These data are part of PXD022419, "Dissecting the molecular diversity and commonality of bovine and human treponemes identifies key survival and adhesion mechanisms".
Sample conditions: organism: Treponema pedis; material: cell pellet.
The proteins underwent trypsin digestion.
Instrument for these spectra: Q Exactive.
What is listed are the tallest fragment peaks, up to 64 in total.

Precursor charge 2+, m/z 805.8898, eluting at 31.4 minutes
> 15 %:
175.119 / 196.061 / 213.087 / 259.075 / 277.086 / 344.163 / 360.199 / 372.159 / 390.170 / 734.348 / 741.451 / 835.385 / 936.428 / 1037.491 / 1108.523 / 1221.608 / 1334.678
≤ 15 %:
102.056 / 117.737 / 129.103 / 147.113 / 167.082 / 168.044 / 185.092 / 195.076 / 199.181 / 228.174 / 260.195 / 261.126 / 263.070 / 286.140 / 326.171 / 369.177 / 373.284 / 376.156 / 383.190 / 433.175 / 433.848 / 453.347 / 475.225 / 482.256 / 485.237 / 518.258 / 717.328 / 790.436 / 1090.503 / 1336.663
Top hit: EM[+15.9949]IIATTTGTTDANR
Assignment confidence: very high, 99%
Close rivals: none
Mods: oxidation on M2; Theoretical neutral mass: 1609.7618 Da; Intensity explained: 71%; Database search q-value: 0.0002; Protein: Glycine reductase complex protein GrdD (grdD, S5ZS10); Position in protein: 122-136; Measured neutral mass: 1609.765 Da; Order not fixed by the main ion series: E1-M2, G9-T11, A13-N14
Fragment annotation:
mz,ion
102.056,a1
175.119,y1
213.087,b2-CH4SO
259.075,b2-H2O
261.126,internal-M[+15.9949]I
277.086,b2
326.171,b3-CH4SO
360.199,y3
372.159,b3-H2O
390.170,b3
475.225,y4
485.237,b4-H2O
734.348,y7
835.385,y8
936.428,y9
1037.491,y10
1090.503,y11-H2O
1108.523,y11
1221.608,y12
1334.678,y13